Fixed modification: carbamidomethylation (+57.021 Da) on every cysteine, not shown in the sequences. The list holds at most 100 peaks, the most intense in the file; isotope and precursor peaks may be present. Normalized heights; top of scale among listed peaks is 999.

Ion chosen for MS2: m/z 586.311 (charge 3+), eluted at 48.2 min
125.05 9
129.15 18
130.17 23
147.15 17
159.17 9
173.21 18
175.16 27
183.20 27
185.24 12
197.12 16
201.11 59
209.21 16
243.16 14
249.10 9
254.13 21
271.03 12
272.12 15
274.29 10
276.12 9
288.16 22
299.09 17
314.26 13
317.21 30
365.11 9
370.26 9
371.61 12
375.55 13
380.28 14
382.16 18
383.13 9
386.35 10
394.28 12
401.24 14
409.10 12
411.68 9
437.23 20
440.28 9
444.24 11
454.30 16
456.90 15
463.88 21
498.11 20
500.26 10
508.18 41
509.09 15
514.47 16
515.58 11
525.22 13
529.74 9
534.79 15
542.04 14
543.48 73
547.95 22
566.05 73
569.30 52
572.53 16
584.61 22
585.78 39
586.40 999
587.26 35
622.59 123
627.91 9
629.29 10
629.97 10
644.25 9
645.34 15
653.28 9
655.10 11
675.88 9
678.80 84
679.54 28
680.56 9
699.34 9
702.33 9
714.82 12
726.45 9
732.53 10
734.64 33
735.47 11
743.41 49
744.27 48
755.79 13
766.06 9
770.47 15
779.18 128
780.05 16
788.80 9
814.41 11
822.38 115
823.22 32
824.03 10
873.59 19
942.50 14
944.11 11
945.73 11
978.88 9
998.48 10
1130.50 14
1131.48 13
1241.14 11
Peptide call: LSAELLDAANNRGN[+0.9840]AVK, likely, 75%; LSAELLDAANN[+0.9840]RGNAVK, unlikely, 20%
The site of the modification is ambiguous.
Annotated peaks for the first candidate: 129.15 -> y1-18, 130.17 -> y1-17, 147.15 -> y1, 159.17 -> y3^2, 173.21 -> a2, 183.20 -> b2-18, 201.11 -> b2, 254.13 -> b3-18, 272.12 -> b3, 317.21 -> y3, 380.28 -> y7^2, 401.24 -> b4, 437.23 -> y8^2, 508.18 -> y10^2, 514.47 -> b5, 547.95 -> b11-18^2, 566.05 -> y11^2, 622.59 -> y12^2, 645.34 -> y6, 678.80 -> y13^2, 743.41 -> y14^2, 779.18 -> y15^2, 822.38 -> y16^2, 873.59 -> y8, 998.48 -> b10, 1130.50 -> y11

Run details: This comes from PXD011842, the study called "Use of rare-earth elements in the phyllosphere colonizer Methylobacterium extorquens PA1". Species: Methylorubrum extorquens PA1. Recorded for this sample: strain: PA1; material: bacterial cells. Protein cleavage by trypsin. The peptide ions were fragmented by HCD; the mass spectrometer was Orbitrap Fusion. MS2 resolution: low (0.5 m/z tolerance).